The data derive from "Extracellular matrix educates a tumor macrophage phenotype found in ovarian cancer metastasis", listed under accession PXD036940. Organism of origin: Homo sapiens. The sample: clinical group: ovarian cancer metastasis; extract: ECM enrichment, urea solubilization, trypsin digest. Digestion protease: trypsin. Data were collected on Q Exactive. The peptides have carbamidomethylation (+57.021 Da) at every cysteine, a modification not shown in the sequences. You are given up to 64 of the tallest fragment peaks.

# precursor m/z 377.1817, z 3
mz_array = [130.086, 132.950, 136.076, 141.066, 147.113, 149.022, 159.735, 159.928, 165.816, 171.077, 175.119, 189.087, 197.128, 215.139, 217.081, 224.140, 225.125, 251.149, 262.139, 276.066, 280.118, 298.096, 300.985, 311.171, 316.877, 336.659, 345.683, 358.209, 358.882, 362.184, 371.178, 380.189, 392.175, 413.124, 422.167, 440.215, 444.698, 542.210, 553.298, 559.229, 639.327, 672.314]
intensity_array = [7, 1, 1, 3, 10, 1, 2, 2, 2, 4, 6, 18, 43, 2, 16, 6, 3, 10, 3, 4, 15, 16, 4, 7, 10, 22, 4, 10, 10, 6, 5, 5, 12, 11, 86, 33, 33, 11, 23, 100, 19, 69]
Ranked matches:
- QLSELHCDK, 0.99
Modified residues: only the fixed ones
Precursor mass error: -0.1 ppm
Share of listed intensity explained: 80%
Cleavages seen: 6 of 8
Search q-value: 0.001
Termini: one end was not made by the enzyme
Peak identities: 130.086 y1-17, 147.113 y1, 189.087 int(SE-28), 217.081 int(SE), 224.140 b2-18, 225.125 b2-17, 251.149 int(LH), 262.139 y2, 276.066 int(CD), 280.118 y4(2+), 298.096 int(HC), 311.171 b3-18, 336.659 y5(2+), 345.683 b6-18(2+), 362.184 int(ELH-18), 371.178 prec-18(3+), 380.189 int(ELH), 392.175 y6-18(2+), 413.124 int(HCD), 422.167 y3, 440.215 b4-18, 444.698 y7(2+), 553.298 b5-18, 559.229 y4, 672.314 y5